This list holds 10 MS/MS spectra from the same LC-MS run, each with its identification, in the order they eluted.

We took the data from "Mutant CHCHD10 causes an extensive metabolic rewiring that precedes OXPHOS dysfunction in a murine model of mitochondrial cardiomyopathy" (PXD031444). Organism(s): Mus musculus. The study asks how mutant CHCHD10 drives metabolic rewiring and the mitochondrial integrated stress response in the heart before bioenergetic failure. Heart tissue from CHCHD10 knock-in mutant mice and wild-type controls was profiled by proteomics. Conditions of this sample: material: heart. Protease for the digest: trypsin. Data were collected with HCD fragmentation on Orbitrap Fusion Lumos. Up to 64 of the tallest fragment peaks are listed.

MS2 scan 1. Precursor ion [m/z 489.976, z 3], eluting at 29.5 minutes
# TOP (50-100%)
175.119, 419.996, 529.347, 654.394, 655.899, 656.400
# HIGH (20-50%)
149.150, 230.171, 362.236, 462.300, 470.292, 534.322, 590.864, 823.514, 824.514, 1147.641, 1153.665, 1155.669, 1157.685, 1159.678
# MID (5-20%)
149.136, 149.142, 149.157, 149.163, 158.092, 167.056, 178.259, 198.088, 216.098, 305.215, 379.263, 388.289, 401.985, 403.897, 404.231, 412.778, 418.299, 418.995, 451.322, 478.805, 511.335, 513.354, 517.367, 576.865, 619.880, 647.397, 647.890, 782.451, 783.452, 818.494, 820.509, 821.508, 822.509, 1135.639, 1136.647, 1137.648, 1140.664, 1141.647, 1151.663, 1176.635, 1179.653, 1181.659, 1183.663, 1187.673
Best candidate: [+304.2071]-SK[+304.2071]DQLIR
Estimated confidence: very high, 98%
Alternative assignments: none found
Modified residues: a TMTpro tag on the N-terminus and a TMTpro tag on K2
Organism: Mus musculus
Precursor neutral mass: 1466.906 Da
Peak assignments:
* 158.092 = y1-NH3+
* 175.119 = y1+
* 305.215 = intact tag
* 412.778 = b2++
* 470.292 = b3++
* 511.335 = y4-H2O+
* 529.347 = y4+
* 534.322 = b4++
* 590.864 = b5++

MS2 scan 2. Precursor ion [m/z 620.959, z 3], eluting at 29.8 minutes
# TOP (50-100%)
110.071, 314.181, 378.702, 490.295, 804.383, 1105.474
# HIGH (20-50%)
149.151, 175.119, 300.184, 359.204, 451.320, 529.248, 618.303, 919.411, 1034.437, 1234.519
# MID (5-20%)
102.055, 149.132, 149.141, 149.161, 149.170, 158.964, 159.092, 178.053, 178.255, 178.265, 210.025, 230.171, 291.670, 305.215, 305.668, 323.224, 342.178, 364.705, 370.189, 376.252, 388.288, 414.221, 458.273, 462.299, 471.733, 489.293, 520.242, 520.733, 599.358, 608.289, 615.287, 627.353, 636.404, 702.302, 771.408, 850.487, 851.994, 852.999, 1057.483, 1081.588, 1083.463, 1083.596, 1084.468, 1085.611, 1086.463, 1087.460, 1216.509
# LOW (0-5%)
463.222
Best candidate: [+304.2071]-ANHEADDWC[+57.0215]VPSR
Estimated confidence: very high, 99%
Alternative assignments: none found
Modified residues: a TMTpro tag on the N-terminus and carbamidomethylation on C9
Organism: Mus musculus
Precursor neutral mass: 1859.855 Da
Peak assignments:
* 102.055 = Imm-E
* 110.071 = Imm-H
* 159.092 = Imm-W
* 175.119 = y1+
* 305.215 = intact tag
* 305.668 = b3-NH3++
* 314.181 = b3++
* 342.178 = y3-NH3+
* 359.204 = y3+
* 370.189 = b4-NH3++
* 376.252 = b1+
* 378.702 = b4++
* 414.221 = b5++
* 458.273 = y4+
* 462.299 = a2+
* 463.222 = b6-NH3++
* 471.733 = b6++
* 490.295 = b2+
* 520.242 = b7-H2O++
* 520.733 = b7-NH3++
* 529.248 = b7++
* 599.358 = a3+
* 615.287 = parent-NH3+++
* 618.303 = y5+
* 627.353 = b3+
* 702.302 = b9++
* 804.383 = y6+
* 919.411 = y7+
* 1034.437 = y8+
* 1057.483 = b7+
* 1087.460 = y9-H2O+
* 1105.474 = y9+
* 1216.509 = y10-H2O+
* 1234.519 = y10+

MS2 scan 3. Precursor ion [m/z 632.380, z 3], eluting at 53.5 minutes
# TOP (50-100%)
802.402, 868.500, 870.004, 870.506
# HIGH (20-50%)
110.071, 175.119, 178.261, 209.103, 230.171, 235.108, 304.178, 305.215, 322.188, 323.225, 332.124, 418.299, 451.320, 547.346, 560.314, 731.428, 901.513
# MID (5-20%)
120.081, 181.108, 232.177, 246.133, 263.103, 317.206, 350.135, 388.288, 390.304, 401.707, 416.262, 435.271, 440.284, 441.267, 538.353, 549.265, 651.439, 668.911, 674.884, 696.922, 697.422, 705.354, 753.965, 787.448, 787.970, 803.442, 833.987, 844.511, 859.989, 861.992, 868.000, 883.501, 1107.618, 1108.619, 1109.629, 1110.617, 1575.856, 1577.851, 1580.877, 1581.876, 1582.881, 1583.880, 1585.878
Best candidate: [+304.2071]-LQK[+304.2071]DLEGLSQR
Estimated confidence: high, 90%
Alternative assignments: none found
Modified residues: a TMTpro tag on the N-terminus and a TMTpro tag on K3
Organism: Mus musculus
Precursor neutral mass: 1894.118 Da
Peak assignments:
* 175.119 = y1+
* 305.215 = intact tag
* 390.304 = a1+
* 418.299 = b1+
* 547.346 = b4++
* 560.314 = y5+
* 696.922 = b7++
* 697.422 = b7++ iso1
* 787.970 = b9-H2O++

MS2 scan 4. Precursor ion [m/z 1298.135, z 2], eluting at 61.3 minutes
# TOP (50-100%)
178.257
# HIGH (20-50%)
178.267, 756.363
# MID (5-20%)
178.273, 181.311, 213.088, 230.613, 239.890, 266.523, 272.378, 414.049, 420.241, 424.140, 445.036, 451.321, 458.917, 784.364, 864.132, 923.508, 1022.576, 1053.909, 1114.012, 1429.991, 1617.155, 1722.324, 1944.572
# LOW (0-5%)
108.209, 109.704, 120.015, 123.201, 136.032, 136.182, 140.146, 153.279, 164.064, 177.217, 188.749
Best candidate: [+304.2071]-DC[+57.0215]GFPDEGEYVVTAGQDK[+304.2071]
Estimated confidence: high, 90%
Alternative assignments: none found
Modified residues: a TMTpro tag on the N-terminus, carbamidomethylation on C2 and a TMTpro tag on K18
Organism: Mus musculus
Precursor neutral mass: 2594.255 Da
Peak assignments:
* 420.241 = b1+
* 451.321 = y1+
* 756.363 = a4+
* 784.364 = b4+
* 923.508 = y6+
* 1022.576 = y7+

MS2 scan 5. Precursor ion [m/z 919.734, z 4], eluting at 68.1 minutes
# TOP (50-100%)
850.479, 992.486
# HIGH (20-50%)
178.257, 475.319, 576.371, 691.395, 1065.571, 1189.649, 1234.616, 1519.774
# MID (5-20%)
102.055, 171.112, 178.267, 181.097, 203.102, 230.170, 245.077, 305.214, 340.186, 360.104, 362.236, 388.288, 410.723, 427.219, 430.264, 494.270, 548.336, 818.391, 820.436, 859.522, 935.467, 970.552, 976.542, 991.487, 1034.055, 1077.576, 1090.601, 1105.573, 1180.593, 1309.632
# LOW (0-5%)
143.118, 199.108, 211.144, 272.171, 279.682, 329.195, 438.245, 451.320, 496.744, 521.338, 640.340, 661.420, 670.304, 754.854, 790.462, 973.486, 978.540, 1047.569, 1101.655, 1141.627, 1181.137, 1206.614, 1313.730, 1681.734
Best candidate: [+304.2071]-GLTDEDGLEPTIDK[+304.2071]PLEDSQPLEM[+15.9949]VGPR
Estimated confidence: high, 90%
Alternative assignments: none found
Modified residues: a TMTpro tag on the N-terminus, a TMTpro tag on K14 and oxidation on M24
Organism: Mus musculus
Precursor neutral mass: 3674.907 Da
Peak assignments:
* 102.055 = Imm-E
* 272.171 = y2+
* 305.214 = intact tag
* 329.195 = y3+
* 340.186 = internal LEP
* 360.104 = internal DED
* 362.236 = b1+
* 427.219 = internal PTID
* 475.319 = b2+
* 576.371 = b3+
* 640.340 = y6-CH4SO+
* 661.420 = internal IDK[+304.2071]
* 670.304 = internal PLEDSQ
* 691.395 = b4+
* 820.436 = b5+
* 850.479 = y8-CH4SO+
* 859.522 = internal PTIDK[+304.2071]
* 935.467 = b6+
* 978.540 = y9-CH4SO+
* 992.486 = b7+
* 1065.571 = y10-CH4SO+
* 1077.576 = a8+
* 1105.573 = b8+
* 1180.593 = y11-CH4SO+
* 1206.614 = a9+
* 1234.616 = b9+
* 1309.632 = y12-CH4SO+
* 1519.774 = y14-CH4SO+

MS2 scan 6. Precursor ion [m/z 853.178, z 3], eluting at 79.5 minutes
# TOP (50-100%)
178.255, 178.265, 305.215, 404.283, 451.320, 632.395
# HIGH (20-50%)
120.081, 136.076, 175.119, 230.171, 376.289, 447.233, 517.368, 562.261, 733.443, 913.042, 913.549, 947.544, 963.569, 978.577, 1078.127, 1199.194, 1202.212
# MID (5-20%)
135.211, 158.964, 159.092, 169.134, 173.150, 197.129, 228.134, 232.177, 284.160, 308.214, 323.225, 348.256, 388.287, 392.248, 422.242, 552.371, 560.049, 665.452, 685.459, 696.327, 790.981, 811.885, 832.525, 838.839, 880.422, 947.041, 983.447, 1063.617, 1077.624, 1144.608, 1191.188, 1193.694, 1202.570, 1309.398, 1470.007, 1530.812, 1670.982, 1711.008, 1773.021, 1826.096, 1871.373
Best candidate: [+304.2071]-VLDTPGPVLNLRPTDITK[+304.2071]
Estimated confidence: very high, 99%
Alternative assignments: none found
Modified residues: a TMTpro tag on the N-terminus and a TMTpro tag on K18
Organism: Mus musculus
Precursor neutral mass: 2556.512 Da
Peak assignments:
* 305.215 = intact tag
* 376.289 = a1+
* 404.283 = b1+
* 451.320 = y1+
* 517.368 = b2+
* 552.371 = y2+
* 632.395 = b3+
* 665.452 = y3+
* 733.443 = b4+
* 913.042 = y14++
* 913.549 = y14++ iso1
* 947.041 = b15++
* 947.544 = b15++ iso1
* 963.569 = y15++
* 978.577 = y6+
* 1077.624 = y17++
* 1078.127 = y17++ iso1
* 1711.008 = y13-NH3+

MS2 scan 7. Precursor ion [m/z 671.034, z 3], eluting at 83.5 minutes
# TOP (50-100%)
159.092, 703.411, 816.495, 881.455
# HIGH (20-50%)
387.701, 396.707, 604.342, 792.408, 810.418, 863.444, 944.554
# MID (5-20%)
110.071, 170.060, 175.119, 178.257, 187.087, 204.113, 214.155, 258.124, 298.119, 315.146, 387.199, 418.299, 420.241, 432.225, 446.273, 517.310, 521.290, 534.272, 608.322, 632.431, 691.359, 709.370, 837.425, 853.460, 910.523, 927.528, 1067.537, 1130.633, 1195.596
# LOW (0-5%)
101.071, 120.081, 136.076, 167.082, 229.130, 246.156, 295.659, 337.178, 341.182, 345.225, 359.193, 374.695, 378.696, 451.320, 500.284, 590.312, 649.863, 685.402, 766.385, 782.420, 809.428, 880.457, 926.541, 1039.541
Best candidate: [+304.2071]-DTSTTAWQIVSATVAR
Estimated confidence: very high, 99%
Alternative assignments: none found
Modified residues: a TMTpro tag on the N-terminus
Organism: Mus musculus
Precursor neutral mass: 2010.080 Da
Peak assignments:
* 101.071 = Imm-Q
* 159.092 = Imm-W
* 175.119 = y1+
* 229.130 = y2-NH3+
* 246.156 = y2+
* 258.124 = internal AW
* 315.146 = internal WQ
* 345.225 = y3+
* 359.193 = internal VSAT
* 420.241 = b1+
* 446.273 = y4+
* 500.284 = y5-NH3+
* 517.310 = y5+
* 521.290 = b2+
* 590.312 = b3-H2O+
* 604.342 = y6+
* 608.322 = b3+
* 685.402 = y7-H2O+
* 691.359 = b4-H2O+
* 703.411 = y7+
* 709.370 = b4+
* 782.420 = a5+
* 792.408 = b5-H2O+
* 810.418 = b5+
* 816.495 = y8+
* 853.460 = a6+
* 863.444 = b6-H2O+
* 881.455 = b6+
* 926.541 = y9-H2O+
* 927.528 = y9-NH3+
* 944.554 = y9+
* 1039.541 = a7+
* 1067.537 = b7+
* 1130.633 = y10+
* 1195.596 = b8+

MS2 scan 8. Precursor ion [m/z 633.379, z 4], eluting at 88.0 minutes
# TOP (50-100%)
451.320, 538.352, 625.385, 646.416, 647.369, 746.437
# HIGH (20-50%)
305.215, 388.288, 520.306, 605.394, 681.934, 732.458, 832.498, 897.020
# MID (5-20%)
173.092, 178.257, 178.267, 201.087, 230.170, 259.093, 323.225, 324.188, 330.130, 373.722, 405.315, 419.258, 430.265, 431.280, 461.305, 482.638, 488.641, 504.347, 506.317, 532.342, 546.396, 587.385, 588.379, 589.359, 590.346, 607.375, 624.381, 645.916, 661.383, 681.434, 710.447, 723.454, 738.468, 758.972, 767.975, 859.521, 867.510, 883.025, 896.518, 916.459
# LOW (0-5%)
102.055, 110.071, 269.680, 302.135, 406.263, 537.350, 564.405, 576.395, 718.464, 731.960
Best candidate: [+304.2071]-NIDVLK[+304.2071]ATAEEISSK[+304.2071]
Estimated confidence: very high, 99%
Alternative assignments: none found
Modified residues: a TMTpro tag on the N-terminus, a TMTpro tag on K6 and a TMTpro tag on K15
Organism: Mus musculus
Precursor neutral mass: 2529.487 Da
Peak assignments:
* 102.055 = Imm-E
* 173.092 = internal AT
* 201.087 = internal AE
* 259.093 = internal EE
* 269.680 = y2++
* 302.135 = internal TAE
* 305.215 = intact tag
* 330.130 = internal AEE
* 419.258 = b1+
* 451.320 = y1+
* 504.347 = a2+
* 532.342 = b2+
* 538.352 = y2+
* 546.396 = internal LK[+304.2071]
* 587.385 = internal K[+304.2071]AT-H2O
* 605.394 = internal K[+304.2071]AT
* 607.375 = y3-H2O+
* 625.385 = y3+
* 646.416 = b6++
* 647.369 = b3+
* 681.934 = b7++
* 723.454 = b8-H2O++
* 732.458 = b8++
* 738.468 = y4+
* 746.437 = b4+
* 758.972 = b9-H2O++
* 767.975 = b9++
* 832.498 = b10++
* 859.521 = b5+
* 867.510 = y5+
* 897.020 = b11++

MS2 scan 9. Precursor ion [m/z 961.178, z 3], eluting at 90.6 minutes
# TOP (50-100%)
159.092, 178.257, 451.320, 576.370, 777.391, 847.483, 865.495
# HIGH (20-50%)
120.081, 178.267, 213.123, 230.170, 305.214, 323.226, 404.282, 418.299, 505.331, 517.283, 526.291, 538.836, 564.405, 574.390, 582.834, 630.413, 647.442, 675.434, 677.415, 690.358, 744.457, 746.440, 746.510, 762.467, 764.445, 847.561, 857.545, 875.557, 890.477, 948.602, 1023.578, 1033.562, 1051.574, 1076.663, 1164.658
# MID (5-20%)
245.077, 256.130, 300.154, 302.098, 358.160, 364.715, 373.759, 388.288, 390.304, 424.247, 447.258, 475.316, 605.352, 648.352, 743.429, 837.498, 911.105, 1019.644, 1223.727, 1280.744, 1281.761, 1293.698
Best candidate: [+304.2071]-LSATSTWLEDEGFGATTVM[+15.9949]LK[+304.2071]
Estimated confidence: very high, 99%
Alternative assignments: none found
Modified residues: a TMTpro tag on the N-terminus, oxidation on M19 and a TMTpro tag on K21
Organism: Mus musculus
Precursor neutral mass: 2880.512 Da
Peak assignments:
* 120.081 = Imm-F
* 159.092 = Imm-W
* 302.098 = internal DEG
* 305.214 = intact tag
* 358.160 = internal LED
* 390.304 = a1+
* 418.299 = b1+
* 451.320 = y1+
* 505.331 = b2+
* 564.405 = y2+
* 576.370 = b3+
* 647.442 = y3-CH4SO+
* 677.415 = b4+
* 746.440 = b5-H2O+
* 746.510 = y4-CH4SO+
* 764.445 = b5+
* 837.498 = a6+
* 847.483 = b6-H2O+
* 847.561 = y5-CH4SO+
* 865.495 = b6+
* 948.602 = y6-CH4SO+
* 1019.644 = y7-CH4SO+
* 1023.578 = a7+
* 1033.562 = b7-H2O+
* 1051.574 = b7+
* 1076.663 = y8-CH4SO+
* 1164.658 = b8+
* 1223.727 = y9-CH4SO+
* 1293.698 = b9+

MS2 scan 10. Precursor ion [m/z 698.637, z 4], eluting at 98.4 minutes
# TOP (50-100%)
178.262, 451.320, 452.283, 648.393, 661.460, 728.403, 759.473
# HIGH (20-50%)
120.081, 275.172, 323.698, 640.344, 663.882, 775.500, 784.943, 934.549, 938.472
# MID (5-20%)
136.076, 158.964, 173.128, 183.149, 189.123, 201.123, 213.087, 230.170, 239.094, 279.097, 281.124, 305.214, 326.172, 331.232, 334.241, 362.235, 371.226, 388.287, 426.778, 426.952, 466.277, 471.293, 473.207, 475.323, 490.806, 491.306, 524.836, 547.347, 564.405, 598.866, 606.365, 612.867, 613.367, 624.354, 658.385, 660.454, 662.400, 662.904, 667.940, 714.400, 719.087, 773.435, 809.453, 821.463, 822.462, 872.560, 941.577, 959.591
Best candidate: [+304.2071]-FPPLISINENDPDLM[+15.9949]NPIK[+304.2071]
Estimated confidence: very high, 99%
Alternative assignments: none found
Modified residues: a TMTpro tag on the N-terminus, oxidation on M15 and a TMTpro tag on K19
Precursor neutral mass: 2790.519 Da
Peak assignments:
* 120.081 = Imm-F
* 305.214 = intact tag
* 326.172 = internal PDL
* 331.232 = y3++
* 451.320 = y1+
* 452.283 = b1+
* 473.207 = internal PDLM[+15.9949]
* 564.405 = y2+
* 624.354 = y8++
* 661.460 = y3+
* 759.473 = b4+
* 775.500 = y4+
* 872.560 = b5+
* 941.577 = b6-H2O+
* 959.591 = b6+